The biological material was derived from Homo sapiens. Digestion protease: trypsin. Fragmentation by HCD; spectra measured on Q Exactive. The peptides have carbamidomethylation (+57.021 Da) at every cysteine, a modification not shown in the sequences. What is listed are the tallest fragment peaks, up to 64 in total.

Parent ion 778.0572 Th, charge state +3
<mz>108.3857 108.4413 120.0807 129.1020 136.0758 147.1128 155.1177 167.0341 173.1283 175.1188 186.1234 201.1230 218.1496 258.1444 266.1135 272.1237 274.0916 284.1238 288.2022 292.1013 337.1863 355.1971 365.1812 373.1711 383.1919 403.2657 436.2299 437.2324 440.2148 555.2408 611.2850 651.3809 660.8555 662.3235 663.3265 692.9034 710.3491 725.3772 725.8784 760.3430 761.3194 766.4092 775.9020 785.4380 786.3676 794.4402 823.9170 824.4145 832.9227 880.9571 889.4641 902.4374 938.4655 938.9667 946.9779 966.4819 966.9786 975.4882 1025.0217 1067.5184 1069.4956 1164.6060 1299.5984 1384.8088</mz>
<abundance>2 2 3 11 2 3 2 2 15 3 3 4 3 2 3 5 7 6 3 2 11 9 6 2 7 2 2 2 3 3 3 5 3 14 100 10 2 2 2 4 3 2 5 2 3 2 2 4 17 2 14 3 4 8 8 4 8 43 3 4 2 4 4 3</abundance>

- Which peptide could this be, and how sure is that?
  (pyro)-QATVGDINTERPGMLDFTGKAK
Match probability: 0.99

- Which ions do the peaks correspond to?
  147.1128 → y1
218.1496 → y2
403.2657 → y4
651.3809 → y6
766.4092 → y7
1164.6060 → y11
660.8555 → y12^2
725.3772 → y13^2
775.9020 → y14^2
832.9227 → y15^2
889.4641 → y16^2
946.9779 → y17^2
975.4882 → y18^2
1025.0217 → y19^2
284.1238 → b3
383.1919 → b4
440.2148 → b5
555.2408 → b6
129.1020 → y1-H2O
201.1230 → y2-NH3
823.9170 → y15-H2O^2
824.4145 → y15-NH3^2
880.9571 → y16-NH3^2
938.4655 → y17-NH3^2
966.4819 → y18-H2O^2
966.9786 → y18-NH3^2
266.1135 → b3-H2O
365.1812 → b4-H2O
355.1971 → a4
186.1234 → int. GK
258.1444 → int. TVG
272.1237 → int. VGD
373.1711 → int. TVGD
120.0807 → imm F
725.8784 → y13^2 13C
938.9667 → y17-NH3^2 13C

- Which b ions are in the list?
  b3, b4, b5 and b6.

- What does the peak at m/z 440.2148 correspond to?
  That peak, m/z 440.2148, is b5: the first 5 residues (QATVG), charge 1+.